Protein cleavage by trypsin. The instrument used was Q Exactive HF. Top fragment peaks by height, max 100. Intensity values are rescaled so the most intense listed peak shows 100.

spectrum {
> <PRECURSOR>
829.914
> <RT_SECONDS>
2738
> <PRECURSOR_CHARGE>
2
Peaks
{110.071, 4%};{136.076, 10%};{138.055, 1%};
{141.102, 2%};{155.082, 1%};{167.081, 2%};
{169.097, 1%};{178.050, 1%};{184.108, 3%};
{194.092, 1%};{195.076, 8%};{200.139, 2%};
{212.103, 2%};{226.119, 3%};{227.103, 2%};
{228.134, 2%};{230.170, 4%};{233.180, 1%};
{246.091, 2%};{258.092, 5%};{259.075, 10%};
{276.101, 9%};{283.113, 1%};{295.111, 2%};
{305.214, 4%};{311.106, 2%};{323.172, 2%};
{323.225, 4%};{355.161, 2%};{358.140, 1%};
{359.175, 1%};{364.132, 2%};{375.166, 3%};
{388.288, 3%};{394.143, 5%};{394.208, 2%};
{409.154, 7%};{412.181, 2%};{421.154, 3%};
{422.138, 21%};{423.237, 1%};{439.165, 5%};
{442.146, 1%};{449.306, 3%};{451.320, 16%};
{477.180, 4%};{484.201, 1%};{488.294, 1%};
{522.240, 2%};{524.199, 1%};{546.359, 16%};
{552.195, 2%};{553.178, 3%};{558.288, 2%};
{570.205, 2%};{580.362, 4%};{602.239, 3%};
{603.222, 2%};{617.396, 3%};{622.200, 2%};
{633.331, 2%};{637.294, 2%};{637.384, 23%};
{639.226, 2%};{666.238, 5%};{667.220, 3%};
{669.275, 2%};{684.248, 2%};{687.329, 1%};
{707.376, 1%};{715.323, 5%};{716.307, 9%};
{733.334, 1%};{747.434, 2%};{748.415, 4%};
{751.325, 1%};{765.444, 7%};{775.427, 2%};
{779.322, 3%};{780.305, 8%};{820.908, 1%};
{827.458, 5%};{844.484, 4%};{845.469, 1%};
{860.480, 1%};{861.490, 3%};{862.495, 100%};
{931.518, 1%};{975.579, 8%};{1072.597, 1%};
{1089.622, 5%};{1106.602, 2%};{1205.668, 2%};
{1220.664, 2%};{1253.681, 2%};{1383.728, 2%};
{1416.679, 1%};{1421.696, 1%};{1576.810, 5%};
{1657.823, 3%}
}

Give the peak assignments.
y1 +K(tmtpro) = 451.320, y2 +E = 580.362, y3 +G = 637.384, y4 +Q = 765.444, y5 +P = 862.495, y6 +L = 975.579, y6 2+ = 488.294, y7 +N = 1089.622, y8 +M = 1220.664, y9 +Y = 1383.728, b2 +QM(ox) = 276.101, b3 +Y = 439.165, b4 +M = 570.205, b5 +N = 684.248, y4-H2O = 747.434, y4-NH3 = 748.415, y5-H2O = 844.484, y5-NH3 = 845.469, y5-NH3 2+ = 423.237, y7-NH3 = 1072.597, b2-CH4SO = 212.103, b2-H2O = 258.092, b2-NH3 = 259.075, b3-CH4SO = 375.166, b3-H2O = 421.154, b3-NH3 = 422.138, b4-H2O = 552.195, b4-NH3 = 553.178, b5-H2O = 666.238, b5-NH3 = 667.220, b6-CH4SO = 733.334, b6-H2O = 779.322, b6-NH3 = 780.305, p-H2O 2+ = 820.908, int(NL-CO) = 200.139, int(PQ) = 226.119, int(NL) = 228.134, int(MN) = 246.091, int(M(ox)Y-CO) = 283.113, int(YM) = 295.111, int(M(ox)Y) = 311.106, int(MNL) = 359.175, int(YMN) = 409.154, int(PQGE) = 412.181, int(M(ox)YM) = 442.146, int(YMNL) = 522.240, imm Y = 136.076, intact tag = 305.214

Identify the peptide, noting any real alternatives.
QM(ox)YMNLPQGEK(tmtpro) [firm, 99%]

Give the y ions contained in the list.
y1, y2, y3, y4, y5, y6, y7, y8 and y9.